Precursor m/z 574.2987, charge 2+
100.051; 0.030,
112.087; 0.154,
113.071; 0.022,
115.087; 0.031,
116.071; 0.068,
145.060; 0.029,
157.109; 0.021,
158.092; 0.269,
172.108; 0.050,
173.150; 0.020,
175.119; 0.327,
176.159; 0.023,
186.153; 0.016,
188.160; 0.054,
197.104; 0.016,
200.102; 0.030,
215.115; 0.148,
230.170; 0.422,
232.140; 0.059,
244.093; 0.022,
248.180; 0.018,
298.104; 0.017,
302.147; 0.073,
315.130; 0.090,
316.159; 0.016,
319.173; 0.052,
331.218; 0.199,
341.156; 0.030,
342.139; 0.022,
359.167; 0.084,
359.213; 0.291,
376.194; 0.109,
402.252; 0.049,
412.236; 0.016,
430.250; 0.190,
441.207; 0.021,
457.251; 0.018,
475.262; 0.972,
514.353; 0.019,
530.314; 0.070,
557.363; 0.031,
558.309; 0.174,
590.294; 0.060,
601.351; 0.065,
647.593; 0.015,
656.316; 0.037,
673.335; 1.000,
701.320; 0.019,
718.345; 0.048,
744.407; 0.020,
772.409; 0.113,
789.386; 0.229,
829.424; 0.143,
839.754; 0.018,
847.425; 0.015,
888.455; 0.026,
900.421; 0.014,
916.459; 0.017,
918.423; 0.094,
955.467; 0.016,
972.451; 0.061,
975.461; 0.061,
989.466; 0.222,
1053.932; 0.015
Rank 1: [TMT6plex]-EAQDVGSGR [0.99]
Calculated monoisotopic mass: 1146.5832 Da
Intensity explained: 84%
Backbone bonds with an ion: 8 of 8
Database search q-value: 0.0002
Peptide ends: one end was not made by the enzyme
Order not shown by the fragments: none
Annotated peaks:
- 112.087: Imm-R-NH3
- 145.060: GS internal
- 157.109: y1-H2O
- 158.092: y1-NH3
- 172.108: AQ-CO internal
- 175.119: y1
- 200.102: AQ internal
- 215.115: y2-NH3
- 230.170: intact tag
- 232.140: y2
- 244.093: QD internal
- 302.147: y3-NH3
- 315.130: AQD internal
- 319.173: y3
- 331.218: a1
- 359.167: y4-NH3
- 359.213: b1
- 376.194: y4
- 402.252: a2
- 412.236: b2-H2O
- 430.250: b2
- 457.251: y5-H2O
- 475.262: y5
- 530.314: a3
- 558.309: b3
- 590.294: y6
- 673.335: b4
- 701.320: y7-NH3
- 718.345: y7
- 744.407: a5
- 772.409: b5
- 789.386: y8
- 829.424: b6
- 916.459: b7
- 955.467: b8-H2O

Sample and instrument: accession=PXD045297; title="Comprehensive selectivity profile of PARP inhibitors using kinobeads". Organism: Homo sapiens. Sample conditions: material: lysate mix of HEK293, K-562, HepG2 cells and placenta; method: kinobeads pull-down, TMT labelled. For digestion, trypsin was used.